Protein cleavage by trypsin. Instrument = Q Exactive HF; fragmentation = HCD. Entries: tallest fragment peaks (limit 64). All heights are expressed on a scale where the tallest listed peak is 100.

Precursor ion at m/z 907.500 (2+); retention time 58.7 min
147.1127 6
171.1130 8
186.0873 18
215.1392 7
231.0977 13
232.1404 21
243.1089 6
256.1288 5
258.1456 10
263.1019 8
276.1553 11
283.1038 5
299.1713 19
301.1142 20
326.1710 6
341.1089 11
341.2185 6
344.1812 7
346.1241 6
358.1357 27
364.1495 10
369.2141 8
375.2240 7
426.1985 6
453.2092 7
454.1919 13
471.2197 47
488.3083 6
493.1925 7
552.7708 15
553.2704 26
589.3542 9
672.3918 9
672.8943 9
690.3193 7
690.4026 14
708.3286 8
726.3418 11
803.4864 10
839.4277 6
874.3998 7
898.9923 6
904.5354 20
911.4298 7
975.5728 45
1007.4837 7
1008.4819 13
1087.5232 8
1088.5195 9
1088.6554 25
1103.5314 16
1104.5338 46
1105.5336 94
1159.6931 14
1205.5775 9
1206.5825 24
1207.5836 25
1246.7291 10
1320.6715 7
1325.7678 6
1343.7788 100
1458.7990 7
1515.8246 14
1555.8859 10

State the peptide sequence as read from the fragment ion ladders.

Precursor m/z = 907.500, charge = 2+, neutral mass = 1812.985 Da.

y fragments, read from the C-terminus, starting with one water and one proton (19.018):
y1 147.1127: +128.0949 = K
y2 276.1553: +129.0426 = E
y3 375.2240: +99.0687 = V
y4 488.3083: +113.0843 = L/I
y5 589.3542: +101.0459 = T
y6 690.4026: +101.0484 = T
y7 803.4864: +113.0838 = L/I
y8 904.5354: +101.0490 = T
y9 975.5728: +71.0374 = A
y10 1088.6554: +113.0826 = L/I
y11 1159.6931: +71.0377 = A
y12 1246.7291: +87.0360 = S
y13 1343.7788: +97.0497 = P
y14 1458.7990: +115.0202 = D
y15 1515.8246: +57.0256 = G
Delta mass, final y ion to intact peptide (MH+): 298.17 = a gap, left open

b ladder, starting at 1.007 for a proton, read from the N-terminus:
b2 171.1130: +170.1057 = a gap that fits A + V, or G + L/I (order open)
b3 299.1713: +128.0583 = Q
b5 471.2197: +172.0484 = a gap that fits D + G (order open)
b(n) 726.3418: +255.1221 = a gap, left open
b(n) 839.4277: +113.0859 = L/I

Reading, N- to C-terminus: (170.1057 Da)QGDPSALATLTTLVEK (unresolved stretches are given as masses). Any L could be I.

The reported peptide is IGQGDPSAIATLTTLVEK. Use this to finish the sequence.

170.1057 Da is IG, whose residues add up to 170.106.
Total: 1812.983 Da calculated, 1812.985 Da from the precursor.

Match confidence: 99%
Peak annotations: y1 (147.1127), y2 (276.1553), y3 (375.2240), y4 (488.3083), y5 (589.3542), y6 (690.4026), y7 (803.4864), y8 (904.5354), y9 (975.5728), y10 (1088.6554), y11 (1159.6931), y12 (1246.7291), y13 (1343.7788), y13 2+ (672.3918), y14 (1458.7990), y15 (1515.8246), b2 (171.1130), b3 (299.1713), b5 (471.2197), b8 (726.3418), b9 (839.4277), y2-H2O (258.1456), y13-H2O (1325.7678), b5-H2O (453.2092), b5-NH3 (454.1919), b8-H2O (708.3286), p-NH3 2+ (898.9923), int(GQ) (186.0873), int(TL) (215.1392), int(GQG) (243.1089), int(PSA) (256.1288), int(QGD) (301.1142), int(GQGD) (358.1357), int(PSAI) (369.2141), y13 2+ iso1 (672.8943)